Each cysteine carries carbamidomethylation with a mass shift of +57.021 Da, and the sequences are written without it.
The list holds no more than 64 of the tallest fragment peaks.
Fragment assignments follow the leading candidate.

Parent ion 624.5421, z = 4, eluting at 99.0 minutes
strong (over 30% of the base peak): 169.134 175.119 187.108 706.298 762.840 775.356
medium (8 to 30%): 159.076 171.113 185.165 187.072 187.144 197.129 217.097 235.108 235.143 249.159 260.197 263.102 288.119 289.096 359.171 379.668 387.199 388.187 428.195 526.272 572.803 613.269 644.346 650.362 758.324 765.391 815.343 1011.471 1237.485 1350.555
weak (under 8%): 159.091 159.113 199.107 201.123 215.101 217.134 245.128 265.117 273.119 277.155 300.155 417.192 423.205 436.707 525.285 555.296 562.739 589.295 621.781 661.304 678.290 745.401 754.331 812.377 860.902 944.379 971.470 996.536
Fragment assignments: internal-GE-CO 159.076 | internal-PV-CO 169.134 | internal-LG 171.113 | y1 175.119 | internal-GE 187.072 | internal-PV 197.129 | internal-PF-CO 217.134 | internal-PF 245.128 | internal-TY 265.117 | y2-NH3 273.119 | internal-GET 288.119 | b3 289.096 | internal-LGE 300.155 | internal-PFN 359.171 | b7-NH3²⁺ 379.668 | y3 387.199 | b4 417.192 | b8-NH3²⁺ 428.195 | b8²⁺ 436.707 | y4-H2O 525.285 | y4-NH3 526.272 | internal-PFNPV 555.296 | y8²⁺ 562.739 | y9²⁺ 613.269 | y11²⁺ 706.298 | y12-NH3²⁺ 754.331 | b7-NH3 758.324 | y12²⁺ 762.840 | b7 775.356 | y13²⁺ 812.377 | y6-NH3 815.343 | y14²⁺ 860.902 | b9 971.470
Peptide call: AGCKPFNPVLGETYECERPDR
Match confidence: 99%
Molecular formula: C106H163N31O35S2 | Theoretical neutral mass: 2494.1369 Da | Matched intensity: 66% | Protein: Oxysterol-binding protein (Osbpl7, A2A716) | Residues: 546-566 | Organism: Mus musculus

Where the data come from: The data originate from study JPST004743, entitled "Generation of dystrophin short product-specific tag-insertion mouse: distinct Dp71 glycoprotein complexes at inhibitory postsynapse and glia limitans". The biological material was derived from Mus musculus. The protein sample was treated with trypsin for digestion. Acquisition details: instrument Q Exactive, fragmentation HCD.